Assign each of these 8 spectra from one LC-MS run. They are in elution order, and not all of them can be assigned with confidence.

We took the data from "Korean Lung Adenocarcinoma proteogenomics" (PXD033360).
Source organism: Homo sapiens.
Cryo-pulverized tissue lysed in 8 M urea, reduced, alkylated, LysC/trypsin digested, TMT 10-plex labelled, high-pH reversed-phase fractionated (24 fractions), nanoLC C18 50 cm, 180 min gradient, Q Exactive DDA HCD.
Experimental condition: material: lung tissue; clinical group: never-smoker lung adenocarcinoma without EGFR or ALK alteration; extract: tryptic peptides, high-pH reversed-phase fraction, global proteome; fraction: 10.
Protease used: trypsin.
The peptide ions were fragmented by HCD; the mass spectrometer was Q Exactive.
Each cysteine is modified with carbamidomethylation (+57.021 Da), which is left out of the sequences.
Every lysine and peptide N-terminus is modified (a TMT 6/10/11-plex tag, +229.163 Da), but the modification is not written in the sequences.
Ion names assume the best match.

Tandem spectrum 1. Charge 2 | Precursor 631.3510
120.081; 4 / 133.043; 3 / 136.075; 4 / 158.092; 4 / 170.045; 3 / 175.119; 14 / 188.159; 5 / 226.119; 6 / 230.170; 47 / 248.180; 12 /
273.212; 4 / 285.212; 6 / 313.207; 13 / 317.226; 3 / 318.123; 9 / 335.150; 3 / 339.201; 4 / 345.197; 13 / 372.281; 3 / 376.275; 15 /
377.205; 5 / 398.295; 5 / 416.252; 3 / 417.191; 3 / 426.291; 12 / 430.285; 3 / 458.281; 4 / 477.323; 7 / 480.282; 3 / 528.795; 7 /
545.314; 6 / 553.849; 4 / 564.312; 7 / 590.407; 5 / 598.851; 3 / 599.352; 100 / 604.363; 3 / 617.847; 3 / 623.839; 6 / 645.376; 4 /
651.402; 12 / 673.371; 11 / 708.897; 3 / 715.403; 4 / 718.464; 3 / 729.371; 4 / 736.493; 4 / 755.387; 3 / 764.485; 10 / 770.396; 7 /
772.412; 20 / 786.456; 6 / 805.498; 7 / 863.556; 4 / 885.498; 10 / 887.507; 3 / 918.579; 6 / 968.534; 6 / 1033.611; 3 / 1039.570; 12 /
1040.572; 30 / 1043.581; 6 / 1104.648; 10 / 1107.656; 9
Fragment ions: y1 (175.119), y2 (335.150), y6 (772.412), y7 (885.498), b1 (377.205), b4 (715.403), y1-NH3 (158.092), y2-NH3 (318.123), y3-NH3 (417.191), y6-NH3 (755.387), b2-CH4SO (426.291), b4-CH4SO (651.402), b5-CH4SO (764.485), b6-CH4SO (863.556), precursor-CH4SO(2+) (599.352), imm C(cam) (133.043), intact tag (230.170)
Proposed peptide: M[Oxidation]LPQLVCR (confidence 90%)
From protein: Pulmonary surfactant-associated protein B (SFTPB, P07988)

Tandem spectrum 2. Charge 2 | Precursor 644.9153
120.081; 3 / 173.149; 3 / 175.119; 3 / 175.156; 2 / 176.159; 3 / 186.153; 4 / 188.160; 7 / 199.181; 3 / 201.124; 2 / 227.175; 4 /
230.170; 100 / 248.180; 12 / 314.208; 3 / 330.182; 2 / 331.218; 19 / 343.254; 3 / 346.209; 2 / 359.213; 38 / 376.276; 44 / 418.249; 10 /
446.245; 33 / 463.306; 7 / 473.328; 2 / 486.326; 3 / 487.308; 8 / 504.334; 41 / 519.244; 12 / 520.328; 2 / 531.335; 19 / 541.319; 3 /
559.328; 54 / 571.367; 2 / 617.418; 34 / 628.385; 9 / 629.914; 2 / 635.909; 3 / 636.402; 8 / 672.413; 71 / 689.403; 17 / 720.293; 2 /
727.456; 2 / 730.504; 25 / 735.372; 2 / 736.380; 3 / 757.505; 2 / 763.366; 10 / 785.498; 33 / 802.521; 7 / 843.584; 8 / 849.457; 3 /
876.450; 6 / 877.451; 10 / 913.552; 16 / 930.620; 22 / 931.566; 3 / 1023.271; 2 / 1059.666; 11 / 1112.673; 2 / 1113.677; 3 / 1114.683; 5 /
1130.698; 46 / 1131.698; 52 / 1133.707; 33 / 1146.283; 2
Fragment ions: y1 (376.276), y2 (504.334), y3 (617.418), y4 (730.504), y5 (843.584), y6 (930.620), b1 (359.213), b2 (446.245), b3 (559.328), b4 (672.413), b5 (785.498), b6 (913.552), y2-H2O (486.326), y2-NH3 (487.308), b3-H2O (541.319), a1 (331.218), a2 (418.249), a3 (531.335), a5 (757.505), precursor-H2O(2+) (635.909), precursor-NH3(2+) (636.402), internal-LL-CO (199.181), internal-SL (201.124), internal-LL (227.175), internal-SLL (314.208), intact tag (230.170)
Proposed peptide: ESLLLQK (confidence 99%)
From protein: Spectrin alpha chain, erythrocytic 1 (SPTA1, P02549)

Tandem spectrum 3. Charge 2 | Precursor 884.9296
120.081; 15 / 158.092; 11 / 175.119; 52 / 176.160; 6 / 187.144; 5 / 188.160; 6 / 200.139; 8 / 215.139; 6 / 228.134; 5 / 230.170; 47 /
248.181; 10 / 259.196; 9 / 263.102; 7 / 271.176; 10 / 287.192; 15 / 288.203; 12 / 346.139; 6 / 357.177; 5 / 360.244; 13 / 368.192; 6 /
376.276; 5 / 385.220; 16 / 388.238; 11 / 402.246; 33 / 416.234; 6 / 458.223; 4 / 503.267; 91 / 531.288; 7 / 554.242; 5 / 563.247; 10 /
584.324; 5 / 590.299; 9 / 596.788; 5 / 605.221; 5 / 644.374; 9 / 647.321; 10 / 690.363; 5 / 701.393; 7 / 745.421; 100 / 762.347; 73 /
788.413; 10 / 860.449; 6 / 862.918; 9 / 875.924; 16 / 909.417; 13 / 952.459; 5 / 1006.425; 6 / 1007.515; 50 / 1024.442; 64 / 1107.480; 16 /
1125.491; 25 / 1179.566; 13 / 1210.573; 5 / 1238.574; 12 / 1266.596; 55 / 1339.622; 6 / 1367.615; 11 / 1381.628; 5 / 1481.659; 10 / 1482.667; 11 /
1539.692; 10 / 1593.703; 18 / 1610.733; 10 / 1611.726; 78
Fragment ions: y1 (175.119), y2 (288.203), y3 (402.246), y4 (531.288), y5 (644.374), y6 (745.421), y7 (860.449), y8 (1007.515), y10 (1179.566), y11 (1266.596), y12 (1381.628), y13 (1482.667), b1 (287.192), b2 (388.238), b3 (503.267), b4 (590.299), b5 (647.321), b6 (762.347), b7 (909.417), b8 (1024.442), b9 (1125.491), b10 (1238.574), b11 (1367.615), b12 (1481.659), y1-NH3 (158.092), y2-NH3 (271.176), y3-NH3 (385.220), b8-H2O (1006.425), b9-H2O (1107.480), a1 (259.196), a2 (360.244), a10 (1210.573), a11 (1339.622), precursor-H2O(2+) (875.924), internal-TL-CO (187.144), internal-NL-CO (200.139), internal-TL (215.139), internal-NL (228.134), internal-DF (263.102), internal-LEN (357.177), internal-TLEN (458.223), imm F (120.081), intact tag (230.170)
Proposed peptide: GTDSGDFDTLENLR (confidence 99%)
From protein: Mucin-5AC (MUC5AC, P98088)

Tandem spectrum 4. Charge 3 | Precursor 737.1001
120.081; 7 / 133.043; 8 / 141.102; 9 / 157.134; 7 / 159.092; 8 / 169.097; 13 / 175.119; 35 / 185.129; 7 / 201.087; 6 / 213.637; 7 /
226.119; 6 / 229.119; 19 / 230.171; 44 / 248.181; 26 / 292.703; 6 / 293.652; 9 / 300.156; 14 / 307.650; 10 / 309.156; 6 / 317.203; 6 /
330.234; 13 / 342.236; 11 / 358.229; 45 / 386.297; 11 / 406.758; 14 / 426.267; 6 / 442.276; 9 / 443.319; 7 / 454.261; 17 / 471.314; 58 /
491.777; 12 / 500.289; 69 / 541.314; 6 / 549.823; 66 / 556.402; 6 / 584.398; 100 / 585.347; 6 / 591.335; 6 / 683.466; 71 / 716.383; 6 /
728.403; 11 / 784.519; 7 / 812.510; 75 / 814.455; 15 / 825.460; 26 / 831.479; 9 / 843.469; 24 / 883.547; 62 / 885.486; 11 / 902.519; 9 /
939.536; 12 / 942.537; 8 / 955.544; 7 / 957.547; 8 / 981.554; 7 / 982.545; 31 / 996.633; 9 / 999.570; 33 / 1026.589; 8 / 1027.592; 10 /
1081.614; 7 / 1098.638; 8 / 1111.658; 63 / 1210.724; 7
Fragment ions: y1 (175.119), y8 (831.479), y9 (902.519), y10 (999.570), y10(2+) (500.289), y11 (1098.638), y11(2+) (549.823), b1 (358.229), b2 (471.314), b3 (584.398), b4 (683.466), b5 (812.510), b6 (883.547), b7 (996.633), b8 (1111.658), b9 (1210.724), y5-NH3 (585.347), y8-NH3 (814.455), y9-NH3 (885.486), y10-H2O (981.554), y10-NH3 (982.545), y10-NH3(2+) (491.777), y11-NH3 (1081.614), y11-NH3(2+) (541.314), a1 (330.234), a2 (443.319), a3 (556.402), a5 (784.519), internal-PA-CO (141.102), internal-AI-CO (157.134), internal-PA (169.097), internal-AI (185.129), internal-EA (201.087), internal-PAG (226.119), internal-VE (229.119), internal-VEA (300.156), intact tag (230.171)
Proposed peptide: QLLVEAIDVPAGTATLGRR (confidence 99%)
From protein: Integrin beta-4 (ITGB4, P16144)

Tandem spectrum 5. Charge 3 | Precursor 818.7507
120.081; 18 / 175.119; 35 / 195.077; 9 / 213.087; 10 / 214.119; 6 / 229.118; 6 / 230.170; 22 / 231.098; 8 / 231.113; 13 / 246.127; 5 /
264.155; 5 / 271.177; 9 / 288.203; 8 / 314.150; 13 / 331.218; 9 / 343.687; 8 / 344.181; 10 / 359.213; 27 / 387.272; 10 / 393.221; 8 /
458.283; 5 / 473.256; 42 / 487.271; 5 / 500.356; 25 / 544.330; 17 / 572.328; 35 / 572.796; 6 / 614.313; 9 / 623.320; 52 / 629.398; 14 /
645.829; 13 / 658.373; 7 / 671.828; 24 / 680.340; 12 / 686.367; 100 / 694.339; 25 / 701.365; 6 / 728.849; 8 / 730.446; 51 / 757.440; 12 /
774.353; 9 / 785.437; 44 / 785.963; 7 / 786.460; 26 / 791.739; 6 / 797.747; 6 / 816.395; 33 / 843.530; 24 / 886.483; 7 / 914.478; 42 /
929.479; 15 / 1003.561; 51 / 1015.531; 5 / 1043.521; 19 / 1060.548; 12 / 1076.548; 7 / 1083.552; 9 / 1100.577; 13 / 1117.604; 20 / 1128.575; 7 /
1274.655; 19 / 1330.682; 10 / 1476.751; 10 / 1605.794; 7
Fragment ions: y1 (175.119), y2 (288.203), y3 (387.272), y4 (500.356), y5 (629.398), y6 (730.446), y7 (843.530), y8 (1003.561), y9 (1117.604), b1 (359.213), b2 (473.256), b3 (572.328), b4 (686.367), b5 (785.437), b6 (914.478), b7 (1043.521), y2-NH3 (271.177), y9-NH3 (1100.577), y12-CH4SO (1476.751), y13-CH4SO (1605.794), a1 (331.218), a3 (544.330), a4 (658.373), a5 (757.440), a6 (886.483), a7 (1015.531), internal-TE-H2O (213.087), internal-NV (214.119), internal-VE (229.118), internal-TE (231.098), internal-ITE (344.181), imm F (120.081), intact tag (230.170)
Proposed peptide: ENVNVEEM[Oxidation]FNCITELVLR (confidence 90%)
From protein: Ras-related protein Rab-35 (RAB35, Q15286)

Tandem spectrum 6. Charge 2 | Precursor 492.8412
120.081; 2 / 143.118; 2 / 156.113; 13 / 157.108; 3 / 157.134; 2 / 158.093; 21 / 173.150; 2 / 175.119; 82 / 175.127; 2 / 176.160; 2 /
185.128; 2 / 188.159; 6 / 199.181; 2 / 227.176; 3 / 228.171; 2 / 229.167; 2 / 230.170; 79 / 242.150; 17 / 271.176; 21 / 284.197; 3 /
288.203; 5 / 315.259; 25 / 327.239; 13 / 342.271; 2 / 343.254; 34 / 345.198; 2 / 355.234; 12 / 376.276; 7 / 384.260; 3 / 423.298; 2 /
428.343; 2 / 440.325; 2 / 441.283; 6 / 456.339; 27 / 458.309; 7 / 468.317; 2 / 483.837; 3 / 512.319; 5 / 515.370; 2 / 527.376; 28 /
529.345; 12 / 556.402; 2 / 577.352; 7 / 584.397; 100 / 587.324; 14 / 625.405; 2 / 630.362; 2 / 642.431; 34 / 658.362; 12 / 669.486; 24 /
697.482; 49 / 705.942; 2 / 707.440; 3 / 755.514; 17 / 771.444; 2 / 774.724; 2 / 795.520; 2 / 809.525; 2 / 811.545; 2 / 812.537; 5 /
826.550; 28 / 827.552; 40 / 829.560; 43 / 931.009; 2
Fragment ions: y1 (175.119), y2 (288.203), y4 (458.309), y5 (529.345), y6 (642.431), b1 (343.254), b2 (456.339), b3 (527.376), b4 (584.397), b5 (697.482), y1-H2O (157.108), y1-NH3 (158.093), y2-NH3 (271.176), y3-NH3 (384.260), y4-NH3 (441.283), y5-NH3 (512.319), y6-NH3 (625.405), a1 (315.259), a2 (428.343), a4 (556.402), a5 (669.486), precursor-H2O(2+) (483.837), internal-LA-CO (157.134), internal-LA (185.128), internal-LL-CO (199.181), internal-LL (227.176), internal-LAG (242.150), internal-GLL (284.197), internal-LAGL (355.234), intact tag (230.170)
Proposed peptide: ILAGLLR (confidence 50%); IIAGLIR (confidence 50%)
I/L variants: identical fragment masses.

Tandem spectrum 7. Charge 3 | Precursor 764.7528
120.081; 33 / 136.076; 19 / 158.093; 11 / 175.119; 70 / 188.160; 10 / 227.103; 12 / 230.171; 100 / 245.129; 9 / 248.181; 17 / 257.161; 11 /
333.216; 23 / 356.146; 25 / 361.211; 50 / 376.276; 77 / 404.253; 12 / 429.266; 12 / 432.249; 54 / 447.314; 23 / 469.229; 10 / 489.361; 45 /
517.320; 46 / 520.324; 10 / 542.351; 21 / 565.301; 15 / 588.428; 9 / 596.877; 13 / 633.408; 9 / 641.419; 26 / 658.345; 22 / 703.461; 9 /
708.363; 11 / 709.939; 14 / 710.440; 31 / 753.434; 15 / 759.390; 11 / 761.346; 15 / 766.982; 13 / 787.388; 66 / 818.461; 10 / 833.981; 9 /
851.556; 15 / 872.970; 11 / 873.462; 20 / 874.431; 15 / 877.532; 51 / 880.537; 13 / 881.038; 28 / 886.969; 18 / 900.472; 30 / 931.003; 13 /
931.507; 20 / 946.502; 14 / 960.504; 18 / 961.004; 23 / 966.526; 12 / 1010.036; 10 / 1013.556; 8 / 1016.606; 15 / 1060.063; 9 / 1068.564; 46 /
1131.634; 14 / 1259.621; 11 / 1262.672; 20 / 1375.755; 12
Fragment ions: y1 (175.119), y4 (520.324), y5 (633.408), y7 (877.532), y8(2+) (517.320), y12(2+) (753.434), y15(2+) (931.003), y16(2+) (966.526), b1 (361.211), b2 (432.249), b4 (658.345), b5 (787.388), b6 (900.472), b7 (1013.556), b9 (1259.621), b10(2+) (708.363), b13(2+) (886.969), b14(2+) (960.504), b15(2+) (1010.036), y1-NH3 (158.093), y2-NH3 (257.161), y8-NH3 (1016.606), y9-NH3 (1131.634), y10-NH3 (1262.672), y11-NH3 (1375.755), a1 (333.216), a2 (404.253), a5 (759.390), internal-PE (227.103), internal-PF (245.129), internal-PEE (356.146), internal-PEEI (469.229), imm F (120.081), intact tag (230.171), y15(2+) iso1 (931.507), b14(2+) iso1 (961.004)
Proposed peptide: MAPEEIIMDRPFLFVVR (confidence 99%)
From protein: Plasminogen activator inhibitor 1 (SERPINE1, P05121)

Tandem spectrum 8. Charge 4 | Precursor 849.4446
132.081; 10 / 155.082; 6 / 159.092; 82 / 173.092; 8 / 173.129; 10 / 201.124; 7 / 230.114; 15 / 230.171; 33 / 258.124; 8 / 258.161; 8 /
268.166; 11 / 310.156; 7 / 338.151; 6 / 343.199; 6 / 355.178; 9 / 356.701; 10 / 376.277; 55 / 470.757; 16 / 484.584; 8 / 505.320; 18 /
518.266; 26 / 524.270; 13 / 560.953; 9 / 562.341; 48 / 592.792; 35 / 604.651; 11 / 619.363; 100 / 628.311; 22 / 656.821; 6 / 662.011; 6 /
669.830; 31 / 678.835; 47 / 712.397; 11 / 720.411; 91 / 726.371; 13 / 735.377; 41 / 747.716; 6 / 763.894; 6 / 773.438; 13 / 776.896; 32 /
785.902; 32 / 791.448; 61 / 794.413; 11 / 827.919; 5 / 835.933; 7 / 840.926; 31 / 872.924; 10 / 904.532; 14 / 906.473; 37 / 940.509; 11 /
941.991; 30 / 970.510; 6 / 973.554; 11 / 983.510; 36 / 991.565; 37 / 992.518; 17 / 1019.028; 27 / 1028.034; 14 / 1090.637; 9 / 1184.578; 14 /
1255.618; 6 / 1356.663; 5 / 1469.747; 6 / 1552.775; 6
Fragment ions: y1 (376.277), y2 (505.320), y3 (562.341), y4 (619.363), y5 (720.411), y6 (791.448), y7 (904.532), y8 (991.565), y9 (1090.637), y6-H2O (773.438), y8-H2O (973.554), b4-CH4SO (712.397), b6-CH4SO (940.509), b8-CH4SO (1184.578), b9-CH4SO (1255.618), b10-CH4SO (1356.663), b11-CH4SO (1469.747), b13-H2O(2+) (872.924), internal-AT-H2O (155.082), internal-AT (173.092), internal-SL-CO (173.129), internal-SL (201.124), internal-TQ (230.114), internal-AW (258.124), internal-LTQ (343.199), imm W (159.092), intact tag (230.171)
Proposed peptide: RM[Oxidation]QDLDEDATLTQLATAWVSLATGGEK (confidence 90%)
From protein: Coatomer subunit epsilon (COPE, O14579)